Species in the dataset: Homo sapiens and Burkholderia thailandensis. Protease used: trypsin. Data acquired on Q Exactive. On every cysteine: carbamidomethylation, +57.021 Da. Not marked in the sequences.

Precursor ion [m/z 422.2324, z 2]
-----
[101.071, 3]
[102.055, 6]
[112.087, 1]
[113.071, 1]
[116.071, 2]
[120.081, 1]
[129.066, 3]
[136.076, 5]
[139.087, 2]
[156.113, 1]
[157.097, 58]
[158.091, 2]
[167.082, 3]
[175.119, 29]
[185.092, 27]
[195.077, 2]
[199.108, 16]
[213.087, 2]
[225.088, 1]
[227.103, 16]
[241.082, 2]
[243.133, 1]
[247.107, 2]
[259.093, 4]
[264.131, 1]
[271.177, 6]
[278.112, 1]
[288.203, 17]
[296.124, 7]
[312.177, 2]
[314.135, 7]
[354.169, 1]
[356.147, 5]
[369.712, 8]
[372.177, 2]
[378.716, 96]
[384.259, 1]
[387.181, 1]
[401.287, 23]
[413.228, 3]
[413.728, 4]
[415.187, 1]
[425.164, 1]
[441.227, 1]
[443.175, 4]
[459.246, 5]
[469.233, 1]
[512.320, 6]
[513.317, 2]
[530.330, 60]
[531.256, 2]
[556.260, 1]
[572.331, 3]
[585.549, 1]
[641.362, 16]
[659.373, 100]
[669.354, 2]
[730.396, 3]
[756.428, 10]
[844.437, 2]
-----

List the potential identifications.
SPEEILR
Confidence in the match: very strong

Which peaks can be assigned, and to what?
659.373 = y5; 378.716 = y6²⁺; 530.330 = y4; 157.097 = a2; 175.119 = y1; 185.092 = b2; 401.287 = y3; 288.203 = y2; 641.362 = y5-H2O; 227.103 = internal-PE; 199.108 = internal-PE-CO; 756.428 = y6; 369.712 = y6-H2O²⁺; 296.124 = b3-H2O; 314.135 = b3; 102.055 = Imm-E; 271.177 = y2-NH3; 512.320 = y4-H2O; 356.147 = internal-PEE; 443.175 = b4; 259.093 = internal-EE; 167.082 = b2-H2O; 413.228 = prec-H2O²⁺; 158.091 = y1-NH3; 372.177 = internal-EEI; 241.082 = internal-EE-H2O; 354.169 = internal-EEI-H2O; 112.087 = Imm-R-NH3; 556.260 = b5; 243.133 = internal-EI; 425.164 = b4-H2O; 384.259 = y3-NH3; 469.233 = internal-PEEI

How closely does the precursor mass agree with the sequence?
By calculation the m/z is 422.2322, which means an error of +0.6 ppm.

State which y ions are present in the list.
y1, y2, y3, y4, y5 and y6.

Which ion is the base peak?
It is y5 at m/z 659.373: the last 5 residues (EEILR), charge 1+.

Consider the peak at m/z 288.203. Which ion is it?
The ion observed at m/z 288.203 is y2. It represents the last 2 residues (LR), charge 1+.